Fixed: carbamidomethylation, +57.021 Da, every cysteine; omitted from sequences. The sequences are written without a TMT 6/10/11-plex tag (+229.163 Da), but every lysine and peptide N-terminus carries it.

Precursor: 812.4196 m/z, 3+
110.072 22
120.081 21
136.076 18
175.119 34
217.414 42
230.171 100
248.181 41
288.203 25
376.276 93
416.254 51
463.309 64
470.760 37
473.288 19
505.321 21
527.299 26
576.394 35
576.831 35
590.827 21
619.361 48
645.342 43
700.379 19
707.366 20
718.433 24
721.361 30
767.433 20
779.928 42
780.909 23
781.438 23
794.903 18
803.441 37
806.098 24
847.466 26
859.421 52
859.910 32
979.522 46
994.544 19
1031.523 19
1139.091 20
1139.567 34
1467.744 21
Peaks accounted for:
120.081 → imm(F)
136.076 → imm(Y)
230.171 → cleaved tag
376.276 → y1
416.254 → b3++
505.321 → y2
590.827 → b5++
619.361 → y3
718.433 → y4
721.361 → b7++
794.903 → b8++
847.466 → y5
859.421 → b9++
994.544 → b4
Best hit: EKDYWTCFEVNEK
Chance of being right: 90%
PTMs: only the fixed ones; Molecular formula: C102[13C]12H170N21[15N]3O32S; Error: -3.2 ppm; Intensity explained: 40%; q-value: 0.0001; Measured neutral mass: 2434.237 Da; Order not fixed by the main ion series: E1-D3, T6-C7

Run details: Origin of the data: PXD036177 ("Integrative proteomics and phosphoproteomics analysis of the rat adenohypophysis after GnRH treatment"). Species of origin: Rattus norvegicus. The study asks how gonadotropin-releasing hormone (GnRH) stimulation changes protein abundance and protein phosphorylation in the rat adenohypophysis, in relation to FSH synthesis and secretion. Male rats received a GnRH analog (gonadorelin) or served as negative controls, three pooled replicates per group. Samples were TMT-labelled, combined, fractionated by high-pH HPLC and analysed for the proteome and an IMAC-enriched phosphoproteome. Experimental condition: material: adenohypophysis; multiplexed conditions: negative control and GnRH (gonadorelin) treated. The digestion used trypsin. Peptides were fragmented with HCD and the spectra were recorded on Q Exactive HF.